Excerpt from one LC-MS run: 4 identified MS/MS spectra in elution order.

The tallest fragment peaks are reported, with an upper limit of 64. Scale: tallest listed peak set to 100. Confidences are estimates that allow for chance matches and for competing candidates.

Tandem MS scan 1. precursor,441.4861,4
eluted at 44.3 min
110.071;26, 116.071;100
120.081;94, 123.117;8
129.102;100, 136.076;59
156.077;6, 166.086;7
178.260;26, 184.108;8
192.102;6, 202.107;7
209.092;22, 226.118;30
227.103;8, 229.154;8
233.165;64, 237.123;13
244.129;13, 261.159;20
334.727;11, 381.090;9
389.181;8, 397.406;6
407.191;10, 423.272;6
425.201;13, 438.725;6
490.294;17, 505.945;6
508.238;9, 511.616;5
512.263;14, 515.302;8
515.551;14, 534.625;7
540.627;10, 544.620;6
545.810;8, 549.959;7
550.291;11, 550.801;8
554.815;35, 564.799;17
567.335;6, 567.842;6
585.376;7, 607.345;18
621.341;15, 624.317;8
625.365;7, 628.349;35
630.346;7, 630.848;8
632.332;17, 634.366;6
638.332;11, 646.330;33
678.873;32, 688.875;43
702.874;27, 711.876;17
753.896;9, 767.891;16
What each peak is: 110.071 immonium H, 116.071 y(1)+, 120.081 immonium F, 136.076 immonium Y, 226.118 b(2)-H2O+, 227.103 b(2)-NH3+, 229.154 y(2)+, 244.129 b(2)+, 389.181 b(3)-H2O+, 407.191 b(3)+, 490.294 y(8)++, 508.238 b(4)+, 512.263 b(12)+++, 545.810 y(9)-H2O++, 549.959 b(13)+++, 550.291 b(13)+++ isotope, 554.815 y(9)++, 628.349 y(10)++, 678.873 y(11)++, 767.891 b(12)++
Match: DKYTFELSRRTHLP
Confidence: very likely
Monoisotopic mass: 1761.9162 Da
Cleavages seen: 7 of 13
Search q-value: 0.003

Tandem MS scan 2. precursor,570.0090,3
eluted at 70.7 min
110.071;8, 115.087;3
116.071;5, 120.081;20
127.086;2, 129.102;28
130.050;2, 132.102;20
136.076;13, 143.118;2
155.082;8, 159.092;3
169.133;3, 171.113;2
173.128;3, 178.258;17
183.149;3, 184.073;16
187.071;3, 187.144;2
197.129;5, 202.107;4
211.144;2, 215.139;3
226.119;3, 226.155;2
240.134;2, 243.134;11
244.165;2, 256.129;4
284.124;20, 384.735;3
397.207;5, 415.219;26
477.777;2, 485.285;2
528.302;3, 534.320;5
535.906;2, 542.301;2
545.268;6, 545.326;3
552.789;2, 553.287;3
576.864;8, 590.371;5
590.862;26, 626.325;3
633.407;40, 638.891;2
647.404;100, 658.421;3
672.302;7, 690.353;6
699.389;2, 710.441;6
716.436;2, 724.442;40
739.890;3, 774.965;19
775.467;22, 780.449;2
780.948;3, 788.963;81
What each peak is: 127.086 internal-PG-CO, 132.102 y(1)+, 143.118 internal-AV-CO, 155.082 internal-PG, 171.113 internal-AV, 183.149 internal-LP-CO, 187.071 internal-GE, 211.144 internal-LP, 243.134 y(2)-H2O+, 284.124 internal-PGE, 397.207 y(4)-H2O+, 415.219 y(4)+, 477.777 b(8)++, 528.302 y(5)+, 534.320 b(9)++, 590.862 b(10)++, 638.891 b(11)-NH3++, 647.404 b(11)++, 724.442 b(13)++, 788.963 b(14)++
Match: REIQTAVRLLLPGEL
Confidence: near certain
Monoisotopic mass: 1707.0043 Da
Cleavages seen: 6 of 14
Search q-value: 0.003

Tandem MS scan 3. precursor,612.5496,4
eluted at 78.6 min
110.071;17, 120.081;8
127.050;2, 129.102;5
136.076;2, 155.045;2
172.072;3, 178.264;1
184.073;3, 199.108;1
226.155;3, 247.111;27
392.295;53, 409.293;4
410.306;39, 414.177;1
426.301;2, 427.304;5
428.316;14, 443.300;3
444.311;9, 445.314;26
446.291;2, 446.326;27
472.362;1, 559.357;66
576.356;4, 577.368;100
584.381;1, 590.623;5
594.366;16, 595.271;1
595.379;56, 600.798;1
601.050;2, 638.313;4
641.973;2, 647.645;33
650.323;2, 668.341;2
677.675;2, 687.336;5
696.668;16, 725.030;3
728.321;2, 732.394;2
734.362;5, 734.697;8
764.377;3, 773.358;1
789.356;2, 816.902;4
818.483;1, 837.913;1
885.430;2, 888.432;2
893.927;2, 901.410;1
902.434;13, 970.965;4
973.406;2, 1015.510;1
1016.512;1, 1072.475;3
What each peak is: 110.071 immonium H, 120.081 immonium F, 155.045 b(2)-NH3+, 172.072 b(2)+, 247.111 y(2)+, 414.177 internal-FEH, 647.645 b(17)+++, 650.323 b(12)++, 696.668 b(18)+++, 728.321 b(7)+, 734.362 b(19)+++, 734.697 b(19)+++ isotope, 764.377 b(14)++, 837.913 b(15)++, 893.927 b(16)-NH3++, 902.434 b(16)++, 970.965 b(17)++, 973.406 b(9)+, 1072.475 b(10)+
Match: GNPKSDEMNVKVLDFEHFLPM
Confidence: near certain
Monoisotopic mass: 2446.1661 Da
Cleavages seen: 11 of 20
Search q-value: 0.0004

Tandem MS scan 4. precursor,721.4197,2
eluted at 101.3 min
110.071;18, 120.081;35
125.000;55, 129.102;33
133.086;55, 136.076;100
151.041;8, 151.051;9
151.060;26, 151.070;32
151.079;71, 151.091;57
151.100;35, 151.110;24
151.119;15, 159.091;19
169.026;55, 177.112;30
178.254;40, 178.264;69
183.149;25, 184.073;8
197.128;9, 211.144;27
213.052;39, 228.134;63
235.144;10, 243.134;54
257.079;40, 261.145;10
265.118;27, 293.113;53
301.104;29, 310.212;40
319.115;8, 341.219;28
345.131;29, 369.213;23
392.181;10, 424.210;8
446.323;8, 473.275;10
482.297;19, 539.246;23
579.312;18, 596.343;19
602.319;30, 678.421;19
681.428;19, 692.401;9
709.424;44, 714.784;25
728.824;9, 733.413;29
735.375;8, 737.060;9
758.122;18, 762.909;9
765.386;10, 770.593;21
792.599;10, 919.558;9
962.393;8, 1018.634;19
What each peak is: 136.076 immonium Y, 228.134 b(2)+, 243.134 y(2)-H2O+, 261.145 y(2)+, 310.212 internal-PIV, 341.219 b(3)+, 369.213 internal-LPTG, 392.181 internal-VYE, 424.210 y(3)+, 473.275 internal-PIVY, 579.312 b(6)-NH3+, 596.343 b(6)+, 602.319 internal-PIVYE, 681.428 a(7)+, 692.401 b(7)-NH3+, 709.424 b(7)+, 733.413 y(6)+, 919.558 b(9)+, 1018.634 b(10)+
Match: LNLPTGIPIVYEL
Confidence: near certain
Monoisotopic mass: 1440.8228 Da
Cleavages seen: 7 of 12
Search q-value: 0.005

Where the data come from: organism=Homo sapiens. The sample: material: brain tumor tissue; clinical group: medulloblastoma; extract: HLA class II immunoprecipitation (Tü39 and L243). Undigested sample; no protease applied. Instrument and fragmentation method: Orbitrap Fusion Lumos, HCD.